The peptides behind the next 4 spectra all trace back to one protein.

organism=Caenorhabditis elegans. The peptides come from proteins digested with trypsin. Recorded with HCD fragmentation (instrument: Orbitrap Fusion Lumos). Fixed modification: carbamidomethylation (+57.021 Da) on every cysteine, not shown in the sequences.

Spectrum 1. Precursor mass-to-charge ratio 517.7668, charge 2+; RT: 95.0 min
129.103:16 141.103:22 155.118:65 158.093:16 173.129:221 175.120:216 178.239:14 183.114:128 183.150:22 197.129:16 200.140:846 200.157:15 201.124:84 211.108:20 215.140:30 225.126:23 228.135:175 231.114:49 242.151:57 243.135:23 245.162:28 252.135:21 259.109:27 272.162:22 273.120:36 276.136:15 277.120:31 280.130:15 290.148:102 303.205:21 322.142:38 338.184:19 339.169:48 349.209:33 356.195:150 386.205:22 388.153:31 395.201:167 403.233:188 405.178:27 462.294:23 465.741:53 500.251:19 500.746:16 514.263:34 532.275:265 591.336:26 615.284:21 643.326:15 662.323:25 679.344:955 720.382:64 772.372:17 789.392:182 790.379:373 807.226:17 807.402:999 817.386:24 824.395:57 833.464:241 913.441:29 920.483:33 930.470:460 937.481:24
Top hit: NLQFEIDR, 0.99
Assigned peaks: 807.402 is y6 | 679.344 is y5 | 200.140 is a2 | 790.379 is y6-NH3 | 532.275 is y4 | 175.120 is y1 | 403.233 is y3 | 789.392 is y6-H2O | 228.135 is b2 | 395.201 is y6-H2O²⁺ | 356.195 is b3 | 290.148 is y2 | 242.151 is LQ internal | 339.169 is b3-NH3 | 273.120 is y2-NH3 | 514.263 is y4-H2O | 920.483 is y7 | 277.120 is FE internal | 215.140 is EI-CO internal | 405.178 is QFE internal | 259.109 is FE-H2O internal | 662.323 is y5-NH3 | 225.126 is EI-H2O internal | 243.135 is EI internal | 386.205 is y3-NH3 | 615.284 is b5-NH3 | 211.108 is b2-NH3 | 338.184 is b3-H2O | 158.093 is y1-NH3 | 276.136 is QF internal

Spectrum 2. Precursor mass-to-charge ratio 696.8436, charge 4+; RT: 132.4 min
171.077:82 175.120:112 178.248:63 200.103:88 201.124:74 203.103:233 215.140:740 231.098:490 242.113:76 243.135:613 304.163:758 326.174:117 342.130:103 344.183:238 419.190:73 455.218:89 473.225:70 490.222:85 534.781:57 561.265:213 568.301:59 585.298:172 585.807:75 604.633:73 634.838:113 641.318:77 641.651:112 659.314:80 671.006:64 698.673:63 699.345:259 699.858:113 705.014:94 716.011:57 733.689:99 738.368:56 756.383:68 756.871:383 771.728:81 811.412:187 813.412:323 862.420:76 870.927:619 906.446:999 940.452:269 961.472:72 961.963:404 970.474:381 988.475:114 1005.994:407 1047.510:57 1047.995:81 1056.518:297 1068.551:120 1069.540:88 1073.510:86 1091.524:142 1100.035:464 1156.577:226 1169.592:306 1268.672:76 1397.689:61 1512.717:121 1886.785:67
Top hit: LETELSTAQADLDEVTKELHAADER, 0.99
Assigned peaks: 906.446 is y16²⁺ | 304.163 is y2 | 215.140 is a2 | 870.927 is y15²⁺ | 243.135 is b2 | 231.098 is ET internal | 1100.035 is y20²⁺ | 1005.994 is y18²⁺ | 961.963 is y17-NH3²⁺ | 756.871 is y13²⁺ | 970.474 is y17²⁺ | 813.412 is y14²⁺ | 1169.592 is y10 | 1056.518 is y19²⁺ | 940.452 is y8 | 344.183 is b3 | 203.103 is ET-CO internal | 1156.577 is y21²⁺ | 561.265 is y5 | 811.412 is y7 | 585.298 is y10²⁺ | 1091.524 is y20-NH3²⁺ | 1068.551 is y9 | 326.174 is b3-H2O | 634.838 is y11²⁺ | 175.120 is y1 | 733.689 is y20³⁺ | 455.218 is b4-H2O | 200.103 is AQ internal | 1047.995 is y19-NH3²⁺ | 1268.672 is y11 | 862.420 is y15-NH3²⁺ | 201.124 is LS internal | 604.633 is y16³⁺ | 419.190 is y3 | 961.472 is y17-H2O²⁺ | 473.225 is b4 | 756.383 is b7-H2O | 568.301 is b5-H2O | 1047.510 is y19-H2O²⁺ | 534.781 is y9²⁺

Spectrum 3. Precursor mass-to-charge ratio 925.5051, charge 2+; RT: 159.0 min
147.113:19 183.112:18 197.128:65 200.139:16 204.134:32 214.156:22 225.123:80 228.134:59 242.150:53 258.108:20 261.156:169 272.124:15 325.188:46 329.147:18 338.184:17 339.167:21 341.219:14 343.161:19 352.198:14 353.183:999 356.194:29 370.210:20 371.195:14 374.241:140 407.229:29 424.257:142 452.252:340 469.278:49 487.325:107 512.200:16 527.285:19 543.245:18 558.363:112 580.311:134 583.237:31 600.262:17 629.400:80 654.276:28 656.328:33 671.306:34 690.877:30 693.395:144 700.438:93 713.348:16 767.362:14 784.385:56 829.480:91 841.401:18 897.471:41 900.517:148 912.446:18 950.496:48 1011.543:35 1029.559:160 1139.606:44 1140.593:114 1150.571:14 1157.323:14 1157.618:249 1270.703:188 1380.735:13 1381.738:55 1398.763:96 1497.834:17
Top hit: [-17.0265]-QLQVQIQEAEAAALLGGK, 0.99
Assigned peaks: 353.183 is b3 | 452.252 is b4 | 1157.618 is y12 | 1270.703 is y13 | 261.156 is y3 | 1029.559 is y11 | 900.517 is y10 | 693.395 is b6 | 424.257 is a4 | 374.241 is y4 | 580.311 is b5 | 1140.593 is y12-NH3 | 558.363 is y6 | 487.325 is y5 | 1398.763 is y14 | 700.438 is y8 | 829.480 is y9 | 629.400 is y7 | 225.123 is b2 | 197.128 is a2 | 228.134 is QV internal | 1381.738 is y14-NH3 | 242.150 is LQ internal | 469.278 is LQVQ internal | 950.496 is b8 | 325.188 is a3 | 1139.606 is y12-H2O | 1011.543 is y11-H2O | 204.134 is y2 | 690.877 is y14-H2O²⁺ | 356.194 is QVQ internal | 214.156 is LQ-CO internal | 258.108 is QE internal | 370.210 is QIQ internal | 343.161 is AEAA internal | 147.113 is y1 | 329.147 is QEA internal | 1497.834 is y15 | 200.139 is QV-CO internal | 272.124 is AEA internal | 371.195 is IQE internal | 341.219 is LQV internal | 1150.571 is b10

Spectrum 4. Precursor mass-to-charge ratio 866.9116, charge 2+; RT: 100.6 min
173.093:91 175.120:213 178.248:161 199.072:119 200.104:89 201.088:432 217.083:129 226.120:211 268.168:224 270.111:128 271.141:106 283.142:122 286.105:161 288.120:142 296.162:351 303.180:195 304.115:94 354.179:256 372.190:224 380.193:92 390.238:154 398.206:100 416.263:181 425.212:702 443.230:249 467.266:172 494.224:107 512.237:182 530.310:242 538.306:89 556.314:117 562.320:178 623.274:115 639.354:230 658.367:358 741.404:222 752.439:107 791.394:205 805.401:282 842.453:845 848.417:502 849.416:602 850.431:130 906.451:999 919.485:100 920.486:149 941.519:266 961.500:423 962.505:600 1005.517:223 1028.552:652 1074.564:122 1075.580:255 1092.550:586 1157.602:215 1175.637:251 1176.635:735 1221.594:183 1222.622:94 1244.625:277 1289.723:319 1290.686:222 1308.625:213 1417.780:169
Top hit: [-17.0265]-QLAESESVTM[+15.9949]QNLQR, 0.99
Assigned peaks: 906.451 is y7 | 842.453 is y7-CH4SO | 1028.552 is y9-CH4SO | 1092.550 is y9 | 658.367 is y5 | 296.162 is b3 | 805.401 is y6 | 1244.625 is y11-CH4SO | 941.519 is y8-CH4SO | 530.310 is y4 | 268.168 is a3 | 1005.517 is y8 | 741.404 is y6-CH4SO | 1157.602 is y10-CH4SO | 175.120 is y1 | 1308.625 is y11 | 303.180 is y2 | 1221.594 is y10 | 512.237 is b5 | 416.263 is y3 | 286.105 is SES-H2O internal | 288.120 is AES internal | 270.111 is AES-H2O internal | 623.274 is b6-H2O | 494.224 is b5-H2O | 304.115 is SES internal
Another precursor seems to contribute: ATAAGAITIIGGGDTATAAK, 2+, precursor 865.97. Ions: 173.093 is b2 | 372.190 is b5 | 390.238 is y4 | 443.230 is b6 | 556.314 is b7 | 562.320 is y6 | 791.394 is y9 | 848.417 is y10 | 961.500 is y11 | 1175.637 is y13

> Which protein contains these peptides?
Paramyosin (unc-15, P10567).

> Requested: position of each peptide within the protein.
NLQFEIDR (516-523), LETELSTAQADLDEVTKELHAADER (658-682), QLQVQIQEAEAAALLGGK (720-737), QLAESESVTMQNLQR (809-823).

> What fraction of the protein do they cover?
Residue count: 66 covered of 872 total (8%).